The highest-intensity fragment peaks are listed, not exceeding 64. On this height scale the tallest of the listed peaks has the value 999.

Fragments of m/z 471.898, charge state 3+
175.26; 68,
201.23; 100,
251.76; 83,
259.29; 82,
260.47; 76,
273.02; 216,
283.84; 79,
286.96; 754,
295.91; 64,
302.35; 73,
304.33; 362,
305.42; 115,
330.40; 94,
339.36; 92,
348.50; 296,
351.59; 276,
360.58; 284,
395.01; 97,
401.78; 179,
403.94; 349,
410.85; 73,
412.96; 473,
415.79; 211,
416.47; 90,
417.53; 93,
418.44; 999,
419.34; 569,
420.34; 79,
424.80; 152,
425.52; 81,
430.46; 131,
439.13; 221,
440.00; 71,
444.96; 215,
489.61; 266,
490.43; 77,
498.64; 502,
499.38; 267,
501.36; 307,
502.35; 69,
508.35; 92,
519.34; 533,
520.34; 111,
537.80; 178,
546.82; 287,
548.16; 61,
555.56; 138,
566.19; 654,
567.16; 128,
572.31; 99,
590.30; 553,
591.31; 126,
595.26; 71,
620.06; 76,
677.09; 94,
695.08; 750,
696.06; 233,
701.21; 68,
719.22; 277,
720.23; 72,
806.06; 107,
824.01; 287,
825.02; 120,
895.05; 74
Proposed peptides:
1) (itraq8)-LTAEEM(ox)DER [99%]
Molecular formula: C50[13C]7H96N15[15N]O23S
Calculated monoisotopic mass: 1412.6760 Da
Intensity explained: 55%
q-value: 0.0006
Precursor neutral mass: 1412.672 Da
Residues the ladder does not order: M6-D7
Assignments: 418.44 b1, 695.08 y5, 566.19 y4, 590.30 b3, 519.34 b2, 498.64 y8++ or b6++, 412.96 y6++, 304.33 y2, 501.36 b2-H2O, 348.50 y5++, 546.82 b7-H2O++, 360.58 b4++, 719.22 b4, 696.06 y5 13C, 415.79 b5-H2O++, 424.80 b5++, 567.16 y4 13C, 591.31 b3 13C, 520.34 b2 13C, 572.31 b3-H2O, 283.84 y4++, 720.23 b4 13C, 502.35 b2-H2O 13C, 175.26 y1, 548.16 y4-H2O

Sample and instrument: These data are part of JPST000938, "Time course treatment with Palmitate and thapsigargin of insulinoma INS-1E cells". The sample material stems from Rattus rattus. Proteins digested, iTRAQ 8-plex labelled, pooled, fractionated by liquid chromatography (fractions each run separately), analysed by LC-MS/MS on LTQ Orbitrap Velos. Sample details: material: INS-1E insulinoma cells; strain: INS-1E. Digestion of the proteins employed trypsin. For these measurements the instrument was LTQ Orbitrap Velos and fragmentation was done by CID. The fragment scans are low resolution (about ±0.5 m/z).